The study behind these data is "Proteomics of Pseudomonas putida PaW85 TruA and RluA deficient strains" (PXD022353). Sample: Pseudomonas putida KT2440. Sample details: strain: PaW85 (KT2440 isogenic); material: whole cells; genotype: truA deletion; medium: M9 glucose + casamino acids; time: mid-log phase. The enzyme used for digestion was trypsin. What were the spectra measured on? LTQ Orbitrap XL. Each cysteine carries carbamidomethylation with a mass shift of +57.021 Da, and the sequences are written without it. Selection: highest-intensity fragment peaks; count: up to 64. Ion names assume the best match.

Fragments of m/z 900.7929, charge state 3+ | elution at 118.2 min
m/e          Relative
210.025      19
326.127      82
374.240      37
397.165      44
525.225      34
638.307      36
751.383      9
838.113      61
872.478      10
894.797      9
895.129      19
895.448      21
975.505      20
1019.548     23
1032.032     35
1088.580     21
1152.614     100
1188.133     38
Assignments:
y4: 374.240
y9: 872.478
y10: 1019.548
y20(2+): 975.505
y21(2+): 1032.032
y22(2+): 1088.580
y24(2+): 1152.614
y25(2+): 1188.133
y26(3+): 838.113
b3: 326.127
b4: 397.165
b6: 525.225
b7: 638.307
b8: 751.383
b10: 895.448
p-H2O(3+): 894.797
p-NH3(3+): 895.129
Peptide call: MGHAGAIISGGKGTADEKFAALQDAGVK, 0.90
PTMs: none
Explained intensity: 97%
Taxon: Pseudomonas putida
Measured neutral mass: 2699.357 Da
Stretches of unproven order: M1-G2, G5-A6, S9-G10, G11-K18, A20-D24, A25-K28